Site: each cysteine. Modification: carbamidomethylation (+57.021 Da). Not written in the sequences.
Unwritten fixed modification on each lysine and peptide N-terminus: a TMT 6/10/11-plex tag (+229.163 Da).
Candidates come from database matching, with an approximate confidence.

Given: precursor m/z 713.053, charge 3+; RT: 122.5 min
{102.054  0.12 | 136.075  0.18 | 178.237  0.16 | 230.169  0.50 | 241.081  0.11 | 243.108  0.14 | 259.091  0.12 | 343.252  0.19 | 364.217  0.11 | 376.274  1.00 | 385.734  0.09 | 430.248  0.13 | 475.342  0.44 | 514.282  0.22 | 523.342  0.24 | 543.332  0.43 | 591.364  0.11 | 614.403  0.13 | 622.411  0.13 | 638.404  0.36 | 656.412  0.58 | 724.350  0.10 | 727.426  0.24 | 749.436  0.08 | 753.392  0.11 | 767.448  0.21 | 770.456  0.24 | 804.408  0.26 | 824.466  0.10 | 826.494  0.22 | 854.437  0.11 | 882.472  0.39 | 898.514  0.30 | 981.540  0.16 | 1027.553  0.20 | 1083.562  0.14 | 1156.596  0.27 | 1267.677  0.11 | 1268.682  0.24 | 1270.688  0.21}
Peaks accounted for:
376.274 → y1 +K
475.342 → y2 +V
638.404 → y3 +Y
767.448 → y4 +E
882.472 → y5 +D
981.540 → y6 +V
430.248 → b2 +EA
543.332 → b3 +L
656.412 → b4 +L
770.456 → b6 +GG
898.514 → b7 +Q
1027.553 → b8 +E
1156.596 → b9 +E
749.436 → y4-H2O
241.081 → int EE-H2O
243.108 → int GGQ
259.091 → int EE
102.054 → imm(E)
136.075 → imm(Y)
230.169 → tag ion
Potential peptides:
#1 EALLGGQEEVDEYVK: confident
PTMs: only the fixed ones
Theoretical neutral mass: 2136.1356 Da
Bonds covered: 12 of 14
Source protein: EF-hand domain-containing protein (RCN2, A0ABI7YAS5)
Protein positions: 42-56
Taxon: Felis catus
Measured neutral mass: 2136.137 Da

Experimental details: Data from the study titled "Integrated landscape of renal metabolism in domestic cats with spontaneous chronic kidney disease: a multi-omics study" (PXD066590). The sample comes from Felis catus. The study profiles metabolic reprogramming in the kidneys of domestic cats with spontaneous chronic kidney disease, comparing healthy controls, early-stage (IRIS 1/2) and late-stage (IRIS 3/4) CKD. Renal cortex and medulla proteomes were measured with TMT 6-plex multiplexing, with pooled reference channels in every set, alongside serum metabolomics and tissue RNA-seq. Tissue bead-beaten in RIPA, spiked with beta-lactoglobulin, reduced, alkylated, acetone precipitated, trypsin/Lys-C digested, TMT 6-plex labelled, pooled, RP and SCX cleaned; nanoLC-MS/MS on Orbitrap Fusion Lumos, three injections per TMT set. Proteins were proteolysed with trypsin. Mass spectrometer: Orbitrap Fusion Lumos.